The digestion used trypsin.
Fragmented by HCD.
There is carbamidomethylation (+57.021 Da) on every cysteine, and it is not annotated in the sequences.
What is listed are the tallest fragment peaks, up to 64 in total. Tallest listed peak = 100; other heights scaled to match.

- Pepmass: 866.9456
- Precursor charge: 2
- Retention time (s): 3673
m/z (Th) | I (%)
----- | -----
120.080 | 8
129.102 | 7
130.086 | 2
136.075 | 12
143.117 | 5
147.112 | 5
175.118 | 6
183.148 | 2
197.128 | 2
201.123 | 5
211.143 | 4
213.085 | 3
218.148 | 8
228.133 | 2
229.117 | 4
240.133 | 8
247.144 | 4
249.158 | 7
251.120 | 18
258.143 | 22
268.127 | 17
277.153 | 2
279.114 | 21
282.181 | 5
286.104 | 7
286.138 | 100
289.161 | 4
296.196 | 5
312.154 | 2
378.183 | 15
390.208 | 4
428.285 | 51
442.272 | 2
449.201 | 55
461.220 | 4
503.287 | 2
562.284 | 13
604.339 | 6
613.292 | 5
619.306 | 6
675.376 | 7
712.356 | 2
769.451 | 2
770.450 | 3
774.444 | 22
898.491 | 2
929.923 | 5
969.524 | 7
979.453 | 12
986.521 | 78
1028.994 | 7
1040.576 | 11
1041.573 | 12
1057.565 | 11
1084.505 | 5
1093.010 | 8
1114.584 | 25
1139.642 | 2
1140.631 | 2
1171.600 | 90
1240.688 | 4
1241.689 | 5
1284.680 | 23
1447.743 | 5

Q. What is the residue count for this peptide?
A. 18 residues in total.

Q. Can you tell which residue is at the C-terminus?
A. Arginine (R).

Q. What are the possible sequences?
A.
  [Acetyl]-GSVYIGGAPDVATLTGGR (very strong)

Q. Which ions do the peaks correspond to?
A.
Y immonium	136.075
y1	175.118
int PD	213.085
int IGG	228.133
int YI-CO	249.158
a3	258.143
b3-H2O	268.127
int YI	277.153
b3	286.138
y3	289.161
int PDV	312.154
y4	390.208
b4	449.201
y5	503.287
b5	562.284
y6	604.339
b6	619.306
y7	675.376
y8	774.444
y10	986.521
y11	1057.565
y12	1114.584
y13	1171.600
y14	1284.680
y15	1447.743

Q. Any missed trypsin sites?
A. No site was missed.